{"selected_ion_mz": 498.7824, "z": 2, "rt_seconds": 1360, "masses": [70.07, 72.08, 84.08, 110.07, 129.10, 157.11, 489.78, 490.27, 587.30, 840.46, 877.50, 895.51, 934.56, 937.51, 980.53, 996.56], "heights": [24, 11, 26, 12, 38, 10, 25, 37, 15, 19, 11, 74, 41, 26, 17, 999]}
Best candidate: RPRPPVSST
Estimated confidence: fairly confident, 90%
Chemical formula: C42H73N15O13
Calculated mass: 995.5512 Da
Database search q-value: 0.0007
Protein's organism: Homo sapiens
Precursor neutral mass: 995.550 Da
Explained peaks: 996.56 precursor; 490.27 precursor-NH3(2+); 489.78 precursor-H2O(2+); 70.07 P immonium; 840.46 y_8; 587.30 y_6; 877.50 b_8; 72.08 V immonium

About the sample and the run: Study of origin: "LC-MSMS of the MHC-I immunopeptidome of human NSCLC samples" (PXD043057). The material is from Homo sapiens. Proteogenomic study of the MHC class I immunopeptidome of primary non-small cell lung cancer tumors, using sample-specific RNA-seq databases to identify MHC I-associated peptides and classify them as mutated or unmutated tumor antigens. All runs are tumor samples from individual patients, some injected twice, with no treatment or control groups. Conditions of this sample: material: lung tumor tissue; clinical group: non-small cell lung carcinoma; extract: MHC class I immunoprecipitation (W6/32), eluted peptides. The spectra come from peptides that were not subjected to protease digestion. Source instrument: orbitrap.